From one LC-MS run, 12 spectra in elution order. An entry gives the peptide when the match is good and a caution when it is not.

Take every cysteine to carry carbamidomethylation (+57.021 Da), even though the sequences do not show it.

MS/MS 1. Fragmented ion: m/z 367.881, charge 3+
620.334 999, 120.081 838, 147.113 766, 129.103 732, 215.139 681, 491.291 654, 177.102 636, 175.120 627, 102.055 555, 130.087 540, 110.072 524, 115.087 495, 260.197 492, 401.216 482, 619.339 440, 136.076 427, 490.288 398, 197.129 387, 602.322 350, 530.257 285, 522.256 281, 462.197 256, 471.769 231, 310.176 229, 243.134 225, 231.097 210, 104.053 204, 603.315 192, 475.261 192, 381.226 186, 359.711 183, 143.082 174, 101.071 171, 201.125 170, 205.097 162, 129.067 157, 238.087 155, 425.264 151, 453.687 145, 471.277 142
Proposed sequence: AAQLVGHLHR
Reliability: high
Explained intensity: 24% | Residues the ladder does not order: Q3-L4, G6-H7, L8-H9
Fragment assignments: 101.071 [immonium Q], 110.072 [immonium H], 115.087 [a2], 143.082 [b2], 175.120 [y1], 310.176 [y5^2+], 359.711 [y6^2+], 425.264 [y3], 471.769 [y8-NH3^2+], 602.322 [y5-NH3], 619.339 [y5]

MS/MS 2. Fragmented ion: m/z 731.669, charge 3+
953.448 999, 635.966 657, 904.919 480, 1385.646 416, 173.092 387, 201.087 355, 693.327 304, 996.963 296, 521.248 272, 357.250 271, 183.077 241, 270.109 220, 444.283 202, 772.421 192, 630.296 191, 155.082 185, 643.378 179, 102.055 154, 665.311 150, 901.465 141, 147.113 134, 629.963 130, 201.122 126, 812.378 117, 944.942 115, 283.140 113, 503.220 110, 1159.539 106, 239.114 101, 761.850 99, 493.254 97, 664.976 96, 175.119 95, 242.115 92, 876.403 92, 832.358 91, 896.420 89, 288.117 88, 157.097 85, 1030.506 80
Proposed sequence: EASPGQTHPEEEEEAQSPLK
Reliability: high
Explained intensity: 88% | Residues the ladder does not order: E1-A2, P9-E10, A15-Q16, P18-L19
Fragment assignments: 102.055 [a1], 147.113 [y1], 155.082 [internal-PG], 173.092 [a2], 183.077 [b2-H2O], 201.087 [b2], 239.114 [internal-TH], 242.115 [internal-SPG], 270.109 [b3-H2O], 283.140 [internal-PGQ], 288.117 [b3], 357.250 [y3], 444.283 [y4], 521.248 [internal-PGQTH], 635.966 [y17^3+], 643.378 [y6], 664.976 [y18^3+], 665.311 [y18^3+ 13C], 693.327 [y12^2+], 761.850 [y13^2+], 772.421 [y7], 812.378 [y14^2+], 876.403 [y15^2+], 901.465 [y8], 904.919 [y16^2+], 944.942 [y17-NH3^2+], 953.448 [y17^2+], 996.963 [y18^2+], 1030.506 [y9], 1159.539 [y10], 1385.646 [y12]

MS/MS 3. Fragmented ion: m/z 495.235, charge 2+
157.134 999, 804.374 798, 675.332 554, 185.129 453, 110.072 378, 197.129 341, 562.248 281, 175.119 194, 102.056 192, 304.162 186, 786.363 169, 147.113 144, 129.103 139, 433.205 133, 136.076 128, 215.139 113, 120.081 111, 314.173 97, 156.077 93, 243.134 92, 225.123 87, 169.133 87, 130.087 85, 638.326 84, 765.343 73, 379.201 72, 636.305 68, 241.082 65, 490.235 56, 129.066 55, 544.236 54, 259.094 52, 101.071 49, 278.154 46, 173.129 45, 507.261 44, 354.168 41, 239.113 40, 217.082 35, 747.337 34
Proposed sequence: [-17.0265]-QIEEQTMK
Reliability: high
Explained intensity: 22% | Residues the ladder does not order: Q1-I2
Fragment assignments: 101.071 [immonium Q], 102.056 [immonium E], 129.103 [y1-H2O], 130.087 [y1-NH3], 147.113 [y1], 197.129 [a2], 225.123 [b2], 278.154 [y2], 354.168 [b3], 379.201 [y3], 490.235 [y4-NH3], 507.261 [y4], 636.305 [y5], 747.337 [y6-H2O], 765.343 [y6]

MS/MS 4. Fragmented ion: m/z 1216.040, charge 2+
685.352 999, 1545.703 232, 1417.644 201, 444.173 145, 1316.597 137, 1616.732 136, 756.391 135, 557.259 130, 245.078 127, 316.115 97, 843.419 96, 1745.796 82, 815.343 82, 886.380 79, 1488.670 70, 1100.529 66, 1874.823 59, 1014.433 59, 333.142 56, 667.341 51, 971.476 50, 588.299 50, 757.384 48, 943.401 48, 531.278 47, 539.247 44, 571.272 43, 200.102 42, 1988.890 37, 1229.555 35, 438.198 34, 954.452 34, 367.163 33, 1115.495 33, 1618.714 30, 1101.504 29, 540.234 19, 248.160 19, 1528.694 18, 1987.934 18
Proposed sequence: DEAQLEEAGATSEEQSAPGPDATK
Reliability: high
Explained intensity: 95% | Residues the ladder does not order: D1-E2, P20-A22, T23-K24
Fragment assignments: 200.102 [internal-AQ], 245.078 [b2], 248.160 [y2], 316.115 [b3], 367.163 [internal-PGPD], 438.198 [internal-PGPDA], 444.173 [b4], 531.278 [y5], 539.247 [b5-H2O], 540.234 [b5-NH3], 557.259 [b5], 571.272 [y6-NH3], 588.299 [y6], 667.341 [y7-H2O], 685.352 [y7], 756.391 [y8], 815.343 [b7], 843.419 [y9], 886.380 [b8], 943.401 [b9], 954.452 [y10-NH3], 971.476 [y10], 1014.433 [b10], 1100.529 [y11], 1115.495 [b11], 1229.555 [y12], 1316.597 [y13], 1417.644 [y14], 1488.670 [y15], 1528.694 [y16-NH3], 1545.703 [y16], 1616.732 [y17], 1745.796 [y18], 1874.823 [y19], 1987.934 [y20]

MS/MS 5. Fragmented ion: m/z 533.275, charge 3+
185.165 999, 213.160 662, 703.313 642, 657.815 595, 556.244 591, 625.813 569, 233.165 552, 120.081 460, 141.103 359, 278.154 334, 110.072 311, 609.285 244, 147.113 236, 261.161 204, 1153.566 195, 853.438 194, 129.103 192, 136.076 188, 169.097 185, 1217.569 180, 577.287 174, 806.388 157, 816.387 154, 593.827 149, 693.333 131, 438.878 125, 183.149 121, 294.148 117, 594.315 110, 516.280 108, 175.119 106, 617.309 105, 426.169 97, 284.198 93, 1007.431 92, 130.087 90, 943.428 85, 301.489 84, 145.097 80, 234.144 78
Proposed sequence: VLAPPINM[+15.9949]ESVHM[+15.9949]K
Reliability: high
Explained intensity: 51% | Residues the ladder does not order: V1-L2, P5-I6, N7-E9, S10-H12
Fragment assignments: 110.072 [immonium H], 129.103 [y1-H2O], 130.087 [y1-NH3], 147.113 [y1], 185.165 [a2], 213.160 [b2], 284.198 [b3], 294.148 [y2], 438.878 [y11^3+], 577.287 [y10-CH4SO^2+], 609.285 [y10^2+], 617.309 [y5], 625.813 [y11-CH4SO^2+], 657.815 [y11^2+], 693.333 [y12^2+], 943.428 [y8-CH4SO], 1007.431 [y8], 1153.566 [y10-CH4SO], 1217.569 [y10]

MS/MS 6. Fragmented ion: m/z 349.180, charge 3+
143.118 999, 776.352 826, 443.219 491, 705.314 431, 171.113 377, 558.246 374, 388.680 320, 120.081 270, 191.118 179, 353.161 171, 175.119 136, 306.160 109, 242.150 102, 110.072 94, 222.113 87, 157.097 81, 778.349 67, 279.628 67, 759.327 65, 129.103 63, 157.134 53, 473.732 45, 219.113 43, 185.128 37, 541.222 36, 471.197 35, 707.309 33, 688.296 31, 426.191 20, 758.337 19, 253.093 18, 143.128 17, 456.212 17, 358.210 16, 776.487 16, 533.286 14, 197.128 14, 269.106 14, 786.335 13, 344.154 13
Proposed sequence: VGIAFDHMR
Reliability: high
Explained intensity: 96% | Residues the ladder does not order: none
Fragment assignments: 110.072 [immonium H], 120.081 [immonium F], 129.103 [a2], 143.118 [internal-GI-CO], 157.097 [b2], 157.134 [internal-IA-CO], 171.113 [internal-GI], 175.119 [y1], 185.128 [internal-IA], 191.118 [internal-AF-CO], 219.113 [internal-AF], 222.113 [y3^2+], 242.150 [internal-GIA], 253.093 [internal-DH], 269.106 [internal-HM], 279.628 [y4^2+], 306.160 [y2], 344.154 [y5-H2O^2+], 353.161 [y5^2+], 388.680 [y6^2+], 426.191 [y3-NH3], 443.219 [y3], 471.197 [internal-AFDH], 473.732 [y8^2+], 541.222 [y4-NH3], 558.246 [y4], 705.314 [y5], 758.337 [y6-H2O], 759.327 [y6-NH3], 776.352 [y6]

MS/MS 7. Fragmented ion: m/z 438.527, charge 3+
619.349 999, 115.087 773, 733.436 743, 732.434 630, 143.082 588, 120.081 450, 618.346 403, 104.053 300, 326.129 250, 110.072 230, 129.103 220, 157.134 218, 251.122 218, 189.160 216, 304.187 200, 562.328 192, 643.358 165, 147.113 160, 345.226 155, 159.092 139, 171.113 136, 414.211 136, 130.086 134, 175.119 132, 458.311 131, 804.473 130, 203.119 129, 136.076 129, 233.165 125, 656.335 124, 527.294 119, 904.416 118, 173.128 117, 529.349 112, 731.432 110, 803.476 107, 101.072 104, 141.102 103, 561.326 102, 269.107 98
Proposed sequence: MFMDDYHNLK
Reliability: low
Fragment assignments: 104.053 [immonium M], 110.072 [immonium H], 120.081 [immonium F], 129.103 [y1-H2O], 130.086 [y1-NH3], 136.076 [immonium Y], 147.113 [y1], 251.122 [a2], 904.416 [y7]
Looks chimeric with: RQELEQALGIR [z=3] - 175.119 [y1], 345.226 [y3], 414.211 [b3], 458.311 [y4], 527.294 [b4], 529.349 [y5], 656.335 [b5]

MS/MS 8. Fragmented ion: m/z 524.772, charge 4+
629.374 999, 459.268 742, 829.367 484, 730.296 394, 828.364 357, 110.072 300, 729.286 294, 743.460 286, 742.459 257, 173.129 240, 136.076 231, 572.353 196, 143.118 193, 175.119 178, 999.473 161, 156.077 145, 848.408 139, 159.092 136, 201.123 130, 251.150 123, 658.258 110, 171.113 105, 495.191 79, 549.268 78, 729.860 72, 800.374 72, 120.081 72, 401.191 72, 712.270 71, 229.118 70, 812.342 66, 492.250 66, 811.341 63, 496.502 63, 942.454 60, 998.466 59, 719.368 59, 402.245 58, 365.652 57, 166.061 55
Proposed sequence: GLCAKIEFLSKEEMGGGLR as its M+1 isotope
Reliability: fairly high
Explained intensity: 18% | Residues the ladder does not order: G1-L2, C3-M14, G16-L18
Fragment assignments: 120.081 [immonium F], 143.118 [a2], 171.113 [b2], 175.119 [y1], 402.245 [y4], 459.268 [y5]
Looks chimeric with: NQDHYAVLGLGNIR [z=3] - 572.353 [y5], 629.374 [y6], 658.258 [b5], 742.459 [y7], 828.364 [b7], 998.466 [b9]

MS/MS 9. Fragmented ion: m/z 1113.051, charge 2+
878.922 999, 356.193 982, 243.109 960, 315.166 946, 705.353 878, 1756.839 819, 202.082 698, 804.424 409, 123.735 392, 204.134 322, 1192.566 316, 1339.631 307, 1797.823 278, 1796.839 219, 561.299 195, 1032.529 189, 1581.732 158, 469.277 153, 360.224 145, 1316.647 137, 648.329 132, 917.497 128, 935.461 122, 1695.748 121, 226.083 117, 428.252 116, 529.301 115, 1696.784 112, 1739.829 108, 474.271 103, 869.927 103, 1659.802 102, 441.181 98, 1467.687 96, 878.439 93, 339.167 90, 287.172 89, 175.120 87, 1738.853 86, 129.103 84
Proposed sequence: NQILPPMDHSTISLQMGTNK
Reliability: fairly high
Explained intensity: 39% | Residues the ladder does not order: N1-Q2, P5-I12, S13-K20
Fragment assignments: 129.103 [y1-H2O], 226.083 [b2-NH3], 243.109 [b2], 339.167 [b3-NH3], 356.193 [b3], 441.181 [internal-PPMD], 469.277 [b4], 878.439 [y8], 878.922 [y16^2+], 935.461 [y17^2+], 1756.839 [y16]

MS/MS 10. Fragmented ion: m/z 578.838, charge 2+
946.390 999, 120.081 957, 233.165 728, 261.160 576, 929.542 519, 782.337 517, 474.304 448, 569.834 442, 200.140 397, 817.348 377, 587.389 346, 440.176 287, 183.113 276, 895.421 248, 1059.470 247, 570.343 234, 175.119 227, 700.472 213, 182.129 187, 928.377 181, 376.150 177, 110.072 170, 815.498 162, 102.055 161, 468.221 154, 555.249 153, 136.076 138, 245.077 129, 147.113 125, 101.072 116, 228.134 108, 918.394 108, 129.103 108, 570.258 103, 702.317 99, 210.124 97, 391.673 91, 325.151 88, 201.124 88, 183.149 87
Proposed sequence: QVNDLISVLR
Reliability: high
Explained intensity: 32% | Residues the ladder does not order: Q1-V2, S7-L9
Fragment assignments: 101.072 [a1], 175.119 [y1], 200.140 [a2], 210.124 [b2-H2O], 228.134 [b2], 325.151 [b3-NH3], 440.176 [b4-NH3], 474.304 [y4], 569.834 [prec-H2O^2+], 587.389 [y5], 700.472 [y6], 815.498 [y7], 929.542 [y8]

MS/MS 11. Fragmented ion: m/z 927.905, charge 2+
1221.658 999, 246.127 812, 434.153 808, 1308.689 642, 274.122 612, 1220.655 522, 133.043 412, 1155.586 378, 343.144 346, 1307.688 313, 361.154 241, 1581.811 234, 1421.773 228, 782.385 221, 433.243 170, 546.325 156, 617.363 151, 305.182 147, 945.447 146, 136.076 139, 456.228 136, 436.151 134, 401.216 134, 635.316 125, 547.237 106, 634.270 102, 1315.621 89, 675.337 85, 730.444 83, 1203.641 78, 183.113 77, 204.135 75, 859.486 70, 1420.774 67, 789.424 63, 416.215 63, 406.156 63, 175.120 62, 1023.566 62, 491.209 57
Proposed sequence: YSSSDCPLYFSFPER
Reliability: fairly high
Explained intensity: 18% | Residues the ladder does not order: Y1-D5, P7-L8, S11-F12, P13-E14
Fragment assignments: 133.043 [immonium C(cam)], 136.076 [immonium Y], 175.120 [y1], 401.216 [y3], 635.316 [y5], 782.385 [y6], 945.447 [y7], 1155.586 [y9], 1315.621 [y10]

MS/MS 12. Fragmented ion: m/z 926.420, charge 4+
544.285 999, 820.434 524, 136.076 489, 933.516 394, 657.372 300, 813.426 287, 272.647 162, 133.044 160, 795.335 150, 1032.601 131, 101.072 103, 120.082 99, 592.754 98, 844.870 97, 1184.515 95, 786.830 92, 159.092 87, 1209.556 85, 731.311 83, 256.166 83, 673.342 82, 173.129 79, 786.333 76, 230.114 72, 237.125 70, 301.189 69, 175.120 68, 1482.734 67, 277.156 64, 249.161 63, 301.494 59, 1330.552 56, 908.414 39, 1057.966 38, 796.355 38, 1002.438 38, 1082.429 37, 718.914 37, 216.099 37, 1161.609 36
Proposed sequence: QGMGHGELSSEAYNQVWEECYSQVLYLPGQSR
Reliability: fairly high
Explained intensity: 78% | Residues the ladder does not order: Q1-A12, Y13-N14, W17-E18, E19-Q23, P28-S31
Fragment assignments: 101.072 [a1], 133.044 [immonium C(cam)], 136.076 [immonium Y], 159.092 [immonium W], 175.120 [y1], 216.099 [internal-SQ], 249.161 [internal-LY-CO], 272.647 [y5^2+], 277.156 [internal-LY], 544.285 [y5], 592.754 [b12^2+], 657.372 [y6], 731.311 [b14^2+], 786.333 [b15-H2O^2+], 786.830 [b15-NH3^2+], 795.335 [b15^2+], 820.434 [y7], 844.870 [b16^2+], 933.516 [y8], 1002.438 [b18^2+], 1032.601 [y9], 1057.966 [b19-H2O^2+], 1184.515 [b12], 1330.552 [b13-NH3]

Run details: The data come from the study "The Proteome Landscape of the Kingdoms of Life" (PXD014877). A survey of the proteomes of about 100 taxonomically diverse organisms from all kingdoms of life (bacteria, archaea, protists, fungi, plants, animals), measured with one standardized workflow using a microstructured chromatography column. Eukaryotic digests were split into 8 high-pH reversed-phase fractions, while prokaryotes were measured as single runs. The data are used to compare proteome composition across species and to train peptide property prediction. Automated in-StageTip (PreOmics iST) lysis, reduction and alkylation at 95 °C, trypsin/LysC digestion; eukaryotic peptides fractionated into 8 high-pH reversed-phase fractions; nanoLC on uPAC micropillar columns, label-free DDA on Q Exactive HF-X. Sample conditions: organism: Gallus gallus; fraction: high-pH fraction 7. Cleavage enzyme: trypsin. Fragmented by HCD.